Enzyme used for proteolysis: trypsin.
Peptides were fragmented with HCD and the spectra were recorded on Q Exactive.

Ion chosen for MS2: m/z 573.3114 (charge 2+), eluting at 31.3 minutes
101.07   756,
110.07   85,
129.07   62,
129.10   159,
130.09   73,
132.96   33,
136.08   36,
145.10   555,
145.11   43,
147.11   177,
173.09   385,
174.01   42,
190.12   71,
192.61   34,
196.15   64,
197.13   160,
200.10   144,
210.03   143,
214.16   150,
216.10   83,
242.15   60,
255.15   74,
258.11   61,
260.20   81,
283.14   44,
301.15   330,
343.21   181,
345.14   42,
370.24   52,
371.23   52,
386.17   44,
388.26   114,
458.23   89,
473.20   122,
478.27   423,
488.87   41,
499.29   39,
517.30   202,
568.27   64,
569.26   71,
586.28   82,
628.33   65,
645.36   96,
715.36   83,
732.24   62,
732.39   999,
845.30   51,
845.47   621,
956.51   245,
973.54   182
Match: TAQISQEQLK
Chance of being right: 99%
Modified residues: none
Chemical formula: C48H84N14O18
Share of listed intensity explained: 81%
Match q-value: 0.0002
Fragment annotation: 101.07 immonium Q, 129.10 y1-H2O, 130.09 y1-NH3, 145.10 a2, 147.11 y1, 173.09 b2, 200.10 int AQ, 214.16 int QI-CO, 216.10 int SQ, 242.15 int QI, 258.11 int QE, 260.20 y2, 283.14 b3-H2O, 301.15 b3, 345.14 int SQE, 371.23 y3-NH3, 386.17 int QEQ, 388.26 y3, 473.20 int SQEQ, 478.27 y8-H2O++, 499.29 y4-H2O, 517.30 y4, 628.33 y5-NH3, 645.36 y5, 715.36 y6-NH3, 732.39 y6, 845.47 y7, 956.51 y8-NH3, 973.54 y8